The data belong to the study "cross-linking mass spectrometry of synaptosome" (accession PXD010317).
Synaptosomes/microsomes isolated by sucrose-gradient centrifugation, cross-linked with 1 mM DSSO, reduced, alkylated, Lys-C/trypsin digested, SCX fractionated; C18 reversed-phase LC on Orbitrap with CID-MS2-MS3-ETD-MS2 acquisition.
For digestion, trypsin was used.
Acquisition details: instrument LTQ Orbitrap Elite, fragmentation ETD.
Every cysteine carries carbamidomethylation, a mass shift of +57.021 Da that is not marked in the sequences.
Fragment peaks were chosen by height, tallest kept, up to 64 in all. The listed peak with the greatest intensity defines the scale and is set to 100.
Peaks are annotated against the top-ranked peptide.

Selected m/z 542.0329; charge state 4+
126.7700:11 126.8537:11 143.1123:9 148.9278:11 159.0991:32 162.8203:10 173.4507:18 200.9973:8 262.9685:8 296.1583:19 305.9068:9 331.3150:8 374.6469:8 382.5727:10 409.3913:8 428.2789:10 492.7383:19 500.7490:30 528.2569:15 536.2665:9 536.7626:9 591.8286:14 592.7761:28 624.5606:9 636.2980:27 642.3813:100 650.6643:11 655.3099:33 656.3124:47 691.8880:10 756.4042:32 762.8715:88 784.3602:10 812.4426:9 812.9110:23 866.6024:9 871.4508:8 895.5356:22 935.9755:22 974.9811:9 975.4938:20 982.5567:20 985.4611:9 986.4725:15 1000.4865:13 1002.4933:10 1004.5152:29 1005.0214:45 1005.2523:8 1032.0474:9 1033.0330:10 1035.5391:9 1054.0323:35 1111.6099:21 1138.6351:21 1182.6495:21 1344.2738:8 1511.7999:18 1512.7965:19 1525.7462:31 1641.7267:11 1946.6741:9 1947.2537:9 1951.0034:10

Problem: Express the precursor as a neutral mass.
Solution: 2164.102 Da; that is (m/z − 1.00728) times 4.

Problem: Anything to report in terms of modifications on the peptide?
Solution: No modification to report.

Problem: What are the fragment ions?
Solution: y8 (1000.4865); z1 +R (159.0991); z2 +H (296.1583); z5 +DIM (655.3099); z6 +E (784.3602); z8^2 +SL (492.7383); z9^2 +A (528.2569); z10^2 +E (592.7761); z11^2 +S (636.2980); z13^2 +RP (762.8715); z17^2 (974.9811); c4 (428.2789); c6 +DV (642.3813); c8 +RP (895.5356); c9 +S (982.5567); c10 +E (1111.6099); c11 +A (1182.6495); c11^2 (591.8286); c13^2 +SL (691.8880); c14 +E (1511.7999); c14^2 (756.4042); c17^2 +DIM (935.9755); c18^2 +H (1004.5152); z13+H (1525.7462); c18^2 13C (1005.0214); c14 13C (1512.7965)

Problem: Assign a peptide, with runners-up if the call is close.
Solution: SLLPDVRPSEASLEDIMHR
Probability correct: 0.99

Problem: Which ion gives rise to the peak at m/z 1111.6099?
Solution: m/z 1111.6099 is assigned as c10, that is, the first 10 residues (SLLPDVRPSE), charge 1+.